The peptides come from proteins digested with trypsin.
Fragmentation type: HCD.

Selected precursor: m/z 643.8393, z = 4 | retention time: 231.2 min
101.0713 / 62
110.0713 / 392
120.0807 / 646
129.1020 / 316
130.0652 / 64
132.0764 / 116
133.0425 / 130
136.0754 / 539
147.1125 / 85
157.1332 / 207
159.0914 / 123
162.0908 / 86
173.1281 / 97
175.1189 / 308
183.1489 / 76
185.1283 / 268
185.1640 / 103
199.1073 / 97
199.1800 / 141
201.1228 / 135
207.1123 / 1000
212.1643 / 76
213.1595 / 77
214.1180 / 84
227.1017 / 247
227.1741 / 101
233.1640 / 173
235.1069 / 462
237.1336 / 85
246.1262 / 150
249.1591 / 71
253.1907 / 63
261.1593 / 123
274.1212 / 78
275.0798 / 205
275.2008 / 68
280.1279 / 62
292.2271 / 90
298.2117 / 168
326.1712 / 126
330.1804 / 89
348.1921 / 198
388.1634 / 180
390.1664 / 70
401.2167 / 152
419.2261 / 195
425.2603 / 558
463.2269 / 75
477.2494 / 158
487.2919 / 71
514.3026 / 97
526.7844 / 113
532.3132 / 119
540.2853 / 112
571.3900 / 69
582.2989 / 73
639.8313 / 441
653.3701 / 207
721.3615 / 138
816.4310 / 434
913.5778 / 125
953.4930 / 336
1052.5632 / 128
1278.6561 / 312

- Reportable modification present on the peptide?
  Yes, the following: carbamidomethylation on C9.

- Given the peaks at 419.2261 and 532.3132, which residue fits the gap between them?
  The step is 113.0871; leucine or isoleucine (L/I) has residue mass 113.0841 and matches it.

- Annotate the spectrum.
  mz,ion
110.0713,imm(H)
120.0807,imm(F)
133.0425,imm(C(cam))
136.0754,imm(Y)
157.1332,internal-LA-CO
175.1189,y1
185.1283,internal-LA
185.1640,internal-LV-CO
199.1073,internal-PE-CO
199.1800,internal-LL-CO
207.1123,a2
213.1595,internal-LV
214.1180,internal-VN
227.1017,internal-PE
227.1741,internal-LL
233.1640,internal-FL-CO
235.1069,b2
237.1336,internal-VH
246.1262,internal-C[Carbamidomethyl]L-CO
261.1593,internal-FL
274.1212,internal-C[Carbamidomethyl]L
275.0798,internal-NC[Carbamidomethyl]
298.2117,internal-LAL
326.1712,internal-PEV
330.1804,b3-H2O
348.1921,b3
388.1634,internal-NC[Carbamidomethyl]L
390.1664,internal-YPE
401.2167,b4-H2O
419.2261,b4
425.2603,y3
463.2269,internal-PEVH
477.2494,y7++
514.3026,b5-H2O
526.7844,y8++
532.3132,b5
540.2853,y4
582.2989,y9-H2O++
639.8313,y10++
653.3701,y5
721.3615,y11++
816.4310,y6
953.4930,y7
1052.5632,y8
1278.6561,y10

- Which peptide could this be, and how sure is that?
  SFLALLVNC[Carbamidomethyl]LYPEVHYLDHIR
How sure: 0.99

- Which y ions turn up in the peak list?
  y1, y3, y4, y5, y6, y7, y8, y10 and y11.

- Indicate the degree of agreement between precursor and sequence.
  Calc. m/z 643.8400, error -1.1 ppm.